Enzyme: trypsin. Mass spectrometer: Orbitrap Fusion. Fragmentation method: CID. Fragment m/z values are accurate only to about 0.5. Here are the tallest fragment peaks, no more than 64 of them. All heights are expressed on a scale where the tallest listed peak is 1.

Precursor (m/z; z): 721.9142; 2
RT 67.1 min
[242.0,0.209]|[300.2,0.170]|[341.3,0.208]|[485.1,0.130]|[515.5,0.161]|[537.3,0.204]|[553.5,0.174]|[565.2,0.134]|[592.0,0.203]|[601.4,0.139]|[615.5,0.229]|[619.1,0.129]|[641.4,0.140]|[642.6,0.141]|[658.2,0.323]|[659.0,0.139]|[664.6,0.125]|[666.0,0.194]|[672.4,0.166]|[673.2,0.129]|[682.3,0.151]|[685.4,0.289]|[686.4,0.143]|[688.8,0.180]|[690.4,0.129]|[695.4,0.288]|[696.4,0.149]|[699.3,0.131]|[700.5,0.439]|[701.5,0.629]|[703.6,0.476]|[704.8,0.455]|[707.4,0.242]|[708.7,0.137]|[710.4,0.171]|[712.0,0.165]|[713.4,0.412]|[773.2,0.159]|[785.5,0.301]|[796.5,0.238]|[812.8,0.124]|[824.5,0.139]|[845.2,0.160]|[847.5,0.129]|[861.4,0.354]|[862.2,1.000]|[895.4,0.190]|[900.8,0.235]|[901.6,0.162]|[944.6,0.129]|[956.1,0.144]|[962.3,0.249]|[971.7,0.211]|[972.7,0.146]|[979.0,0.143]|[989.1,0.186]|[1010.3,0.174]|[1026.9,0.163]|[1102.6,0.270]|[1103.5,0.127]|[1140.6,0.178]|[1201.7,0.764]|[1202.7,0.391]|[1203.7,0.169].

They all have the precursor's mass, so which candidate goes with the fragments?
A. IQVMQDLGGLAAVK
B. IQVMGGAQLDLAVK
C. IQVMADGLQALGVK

Answer: C

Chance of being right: 99%
Ions assigned: [(242.0, "b2"), (341.3, "b3"), (515.5, "a5"), (601.4, "y12++"), (615.5, "y6"), (641.4, "b6-NH3"), (658.2, "b6"), (785.5, "y8"), (971.7, "y10"), (972.7, "y10 M+1"), (1102.6, "y11"), (1103.5, "y11 M+1"), (1140.6, "b11"), (1201.7, "y12"), (1202.7, "y12 M+1")]